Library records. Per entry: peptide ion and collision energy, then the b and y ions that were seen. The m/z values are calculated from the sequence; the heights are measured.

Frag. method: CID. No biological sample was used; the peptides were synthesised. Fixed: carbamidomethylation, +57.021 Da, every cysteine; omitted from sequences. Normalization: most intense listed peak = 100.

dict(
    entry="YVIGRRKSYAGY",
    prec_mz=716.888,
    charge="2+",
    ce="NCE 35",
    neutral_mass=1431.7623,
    peak_list={239.103: (2, "y2"), 263.139: (9, "b2"), 310.140: (2, "y3"), 373.227: (1, "b6^2+"), 376.223: (1, "b3"), 422.719: (1, "y7^2+"), 433.245: (1, "b4"), 437.275: (7, "b7^2+"), 473.203: (1, "y4"), 529.281: (2, "y9^2+"), 560.235: (2, "y5"), 562.322: (2, "b9^2+"), 585.823: (7, "y10^2+"), 589.346: (11, "b5"), 597.841: (2, "b10^2+"), 626.352: (34, "b11^2+"), 635.357: (100, "y11^2+"), 688.330: (10, "y6"), 745.447: (5, "b6"), 844.431: (8, "y7"), 873.542: (2, "b7"), 960.574: (1, "b8"), 1000.532: (1, "y8"), 1057.554: (1, "y9"), 1123.637: (1, "b9"), 1170.638: (10, "y10"), 1269.706: (1, "y11")}
)

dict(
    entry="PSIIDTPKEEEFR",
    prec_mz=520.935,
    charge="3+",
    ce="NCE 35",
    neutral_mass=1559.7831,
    peak_list={175.119: (1, "y1"), 185.092: (8, "b2"), 226.119: (2, "y3^2+"), 298.176: (6, "b3"), 322.187: (34, "y2"), 355.161: (1, "y5^2+"), 411.260: (8, "b4"), 419.209: (23, "y6^2+"), 426.745: (1, "b8^2+"), 451.230: (4, "y3"), 467.735: (13, "y7^2+"), 491.266: (1, "b9^2+"), 518.259: (1, "y8^2+"), 526.287: (4, "b5"), 555.787: (1, "b10^2+"), 575.772: (13, "y9^2+"), 580.273: (6, "y4"), 620.309: (10, "b11^2+"), 627.335: (3, "b6"), 632.314: (54, "y10^2+"), 688.856: (96, "y11^2+"), 709.315: (12, "y5"), 724.388: (5, "b7"), 732.372: (100, "y12^2+"), 837.410: (2, "y6"), 852.483: (1, "b8"), 934.463: (3, "y7"), 981.525: (1, "b9"), 1150.537: (1, "y9"), 1239.610: (1, "b11")}
)

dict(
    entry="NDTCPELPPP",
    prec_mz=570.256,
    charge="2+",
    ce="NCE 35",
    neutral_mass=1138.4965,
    peak_list={213.123: (12, "y2"), 230.077: (1, "b2"), 310.176: (57, "y3"), 331.125: (1, "b3"), 423.260: (5, "y4"), 491.155: (9, "b4"), 552.303: (100, "y5"), 588.208: (2, "b5"), 649.356: (16, "y6"), 717.251: (5, "b6"), 809.386: (2, "y7"), 830.335: (23, "b7"), 910.434: (3, "y8"), 927.388: (5, "b8"), 1024.440: (2, "b9"), 1025.461: (1, "y9")}
)

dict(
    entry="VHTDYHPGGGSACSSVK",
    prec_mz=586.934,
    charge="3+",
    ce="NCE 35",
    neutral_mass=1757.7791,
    peak_list={227.108: (1, "b4^2+"), 237.135: (17, "b2"), 246.181: (1, "y2"), 326.160: (1, "y6^2+"), 333.213: (1, "y3"), 338.182: (1, "b3"), 377.169: (2, "b6^2+"), 398.187: (1, "y8^2+"), 420.245: (1, "y4"), 425.696: (1, "b7^2+"), 426.698: (1, "y9^2+"), 453.209: (9, "b4"), 454.206: (3, "b8^2+"), 455.208: (1, "y10^2+"), 482.717: (1, "b9^2+"), 503.735: (100, "y11^2+"), 511.228: (1, "b10^2+"), 572.264: (3, "y12^2+"), 616.273: (1, "b5"), 651.313: (1, "y6"), 653.796: (41, "y13^2+"), 670.278: (1, "b13^2+"), 711.309: (5, "y14^2+"), 713.794: (1, "b14^2+"), 738.345: (1, "y7"), 753.331: (29, "b6"), 757.310: (1, "b15^2+"), 761.833: (89, "y15^2+"), 795.367: (2, "y8"), 806.844: (2, "b16^2+"), 830.363: (2, "y16^2+"), 852.388: (4, "y9"), 907.406: (1, "b8"), 909.409: (4, "y10"), 1006.462: (14, "y11"), 1021.449: (1, "b10"), 1143.521: (1, "y12"), 1339.548: (1, "b13")}
)

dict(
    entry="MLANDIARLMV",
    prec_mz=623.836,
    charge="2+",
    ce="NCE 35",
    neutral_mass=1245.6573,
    peak_list={245.132: (6, "b2"), 249.127: (5, "y2"), 295.178: (2, "y5^2+"), 316.169: (2, "b3"), 351.720: (3, "y6^2+"), 362.211: (3, "y3"), 409.234: (14, "y7^2+"), 430.212: (2, "b4"), 443.234: (15, "b8^2+"), 466.255: (3, "y8^2+"), 499.776: (38, "b9^2+"), 501.774: (6, "y9^2+"), 518.312: (15, "y4"), 545.239: (9, "b5"), 558.316: (9, "y10^2+"), 565.296: (100, "b10^2+"), 589.349: (9, "y5"), 658.323: (3, "b6"), 702.433: (7, "y6"), 729.360: (2, "b7"), 817.460: (2, "y7"), 885.461: (7, "b8"), 931.503: (2, "y8"), 998.545: (27, "b9"), 1002.540: (5, "y9"), 1129.586: (4, "b10")}
)

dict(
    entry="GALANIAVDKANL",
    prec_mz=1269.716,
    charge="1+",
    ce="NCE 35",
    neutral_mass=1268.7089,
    peak_list={427.230: (1, "b5"), 445.277: (7, "y4"), 540.314: (6, "b6"), 560.304: (13, "y5"), 611.351: (4, "b7"), 659.372: (10, "y6"), 710.420: (17, "b8"), 730.409: (16, "y7"), 825.446: (12, "b9"), 843.493: (5, "y8"), 953.541: (11, "b10"), 957.536: (7, "y9"), 1024.579: (100, "b11"), 1028.573: (7, "y10"), 1138.621: (61, "b12"), 1141.658: (6, "y11"), 1212.695: (1, "y12")}
)

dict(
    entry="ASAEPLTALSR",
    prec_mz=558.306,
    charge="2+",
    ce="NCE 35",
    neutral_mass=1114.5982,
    peak_list={159.076: (1, "b2"), 175.119: (1, "y1"), 230.114: (2, "b3"), 262.151: (4, "y2"), 274.164: (1, "y5^2+"), 359.156: (28, "b4"), 375.235: (4, "y3"), 379.232: (9, "y7^2+"), 443.753: (2, "y8^2+"), 446.272: (6, "y4"), 456.209: (1, "b5"), 479.272: (7, "y9^2+"), 522.788: (3, "y10^2+"), 547.320: (4, "y5"), 569.293: (2, "b6"), 660.404: (2, "y6"), 670.341: (3, "b7"), 741.378: (2, "b8"), 757.457: (100, "y7"), 854.462: (6, "b9"), 886.499: (7, "y8"), 941.494: (1, "b10"), 957.536: (6, "y9"), 1044.568: (1, "y10")}
)

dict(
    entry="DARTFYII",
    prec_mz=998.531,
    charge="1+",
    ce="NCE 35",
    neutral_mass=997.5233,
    peak_list={343.172: (1, "b3"), 408.249: (1, "y3"), 444.220: (1, "b4"), 555.318: (1, "y4"), 591.289: (1, "b5"), 656.365: (1, "y5"), 754.352: (6, "b6"), 812.466: (3, "y6"), 867.436: (13, "b7"), 883.504: (100, "y7")}
)

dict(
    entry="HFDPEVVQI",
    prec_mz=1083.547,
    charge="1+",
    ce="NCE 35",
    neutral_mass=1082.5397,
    peak_list={359.229: (2, "y3"), 400.162: (15, "b3"), 458.297: (1, "y4"), 497.214: (1, "b4"), 587.340: (1, "y5"), 626.257: (12, "b5"), 684.393: (54, "y6"), 725.325: (54, "b6"), 799.420: (5, "y7"), 824.394: (100, "b7"), 946.488: (3, "y8"), 952.452: (66, "b8")}
)

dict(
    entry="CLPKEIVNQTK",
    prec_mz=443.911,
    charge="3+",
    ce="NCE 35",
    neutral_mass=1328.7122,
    peak_list={147.113: (1, "y1"), 245.635: (1, "y4^2+"), 248.160: (2, "y2"), 250.138: (1, "b4^2+"), 274.122: (15, "b2"), 295.169: (2, "y5^2+"), 314.660: (2, "b5^2+"), 351.711: (2, "y6^2+"), 371.175: (7, "b3"), 371.202: (7, "b6^2+"), 376.219: (2, "y3"), 416.232: (1, "y7^2+"), 420.736: (5, "b7^2+"), 477.758: (3, "b8^2+"), 480.280: (1, "y8^2+"), 490.262: (23, "y4"), 499.270: (1, "b4"), 528.806: (100, "y9^2+"), 541.787: (1, "b9^2+"), 585.348: (2, "y10^2+"), 589.330: (13, "y5"), 592.311: (2, "b10^2+"), 628.312: (4, "b5"), 702.414: (3, "y6"), 741.396: (8, "b6"), 831.457: (3, "y7"), 840.465: (1, "b7"), 954.508: (1, "b8")}
)

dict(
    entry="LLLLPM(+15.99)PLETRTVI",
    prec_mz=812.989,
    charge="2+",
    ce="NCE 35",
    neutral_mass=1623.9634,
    peak_list={227.175: (1, "b2"), 231.170: (1, "y2"), 332.218: (1, "y3"), 340.259: (22, "b3"), 453.344: (11, "b4"), 464.777: (1, "y8^2+"), 488.319: (1, "y4"), 538.294: (1, "y9^2+"), 550.396: (1, "b5"), 586.821: (38, "y10^2+"), 589.367: (8, "y5"), 643.363: (17, "y11^2+"), 647.384: (1, "b11^2+"), 697.432: (10, "b6"), 697.907: (10, "b12^2+"), 699.905: (9, "y12^2+"), 718.409: (4, "y6"), 747.442: (23, "b13^2+"), 756.447: (1, "y13^2+"), 794.484: (1, "b7"), 831.493: (1, "y7"), 907.569: (2, "b8"), 928.546: (23, "y8"), 1036.611: (5, "b9"), 1075.582: (3, "y9"), 1137.659: (1, "b10"), 1172.634: (100, "y10"), 1285.718: (7, "y11"), 1293.760: (1, "b11"), 1394.808: (1, "b12"), 1398.802: (2, "y12"), 1493.876: (1, "b13"), 1511.887: (1, "y13")}
)